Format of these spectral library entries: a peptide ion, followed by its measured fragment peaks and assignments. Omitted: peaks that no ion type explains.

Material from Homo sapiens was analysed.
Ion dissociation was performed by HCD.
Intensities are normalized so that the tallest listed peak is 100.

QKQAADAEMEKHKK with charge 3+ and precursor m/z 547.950
101.071 : 9.0 a1
102.056 : 8.5 imm. E
104.053 : 6.7 imm. M
110.072 : 6.8 imm. H
129.102 : 69.3 y1-18
130.086 : 12.5 y1-17
147.113 : 20.4 y1
239.149 : 25.0 b2-18
240.133 : 24.0 b2-17
266.161 : 15.3 int. KH
275.208 : 12.0 y2
368.193 : 6.9 b3-17
400.727 : 10.1 y6(2+)
412.267 : 15.5 y3
500.766 : 19.5 y8(2+)
540.362 : 9.2 y4
541.948 : 64.5 p-18(3+)
542.279 : 100.0 p-17(3+)
558.277 : 7.5 y9(2+)
593.799 : 13.0 y10(2+)
625.298 : 10.8 b6-17
629.317 : 25.2 y11(2+)
669.407 : 13.3 y5
684.339 : 18.9 y12-18(2+)
684.836 : 35.3 y12-17(2+)
693.346 : 18.2 y12(2+)
739.861 : 13.3 b13-17(2+)
748.371 : 6.5 b13(2+)
800.445 : 20.8 y6
824.387 : 7.6 b8-18
929.488 : 9.6 y7
Match confidence: very high, 99%

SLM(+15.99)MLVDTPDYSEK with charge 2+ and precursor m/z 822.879
279.083 : 7.1 int. M(+15.99)M
348.160 : 31.1 b3
363.187 : 8.0 y3
392.167 : 17.6 int. LM(+15.99)M
479.201 : 19.9 b4
526.252 : 7.3 y4
564.290 : 8.5 a5
574.276 : 18.0 b5-18
592.284 : 41.3 b5
673.342 : 9.6 b6-18
691.356 : 22.7 b6
722.822 : 33.4 y12(2+)
738.326 : 33.2 y6
790.883 : 15.2 p-64(2+)
813.876 : 8.3 p-18(2+)
839.380 : 30.1 y7
907.431 : 15.1 b8
954.407 : 88.8 y8
1053.475 : 100.0 y9
1166.568 : 40.8 y10
Match confidence: very high, 99%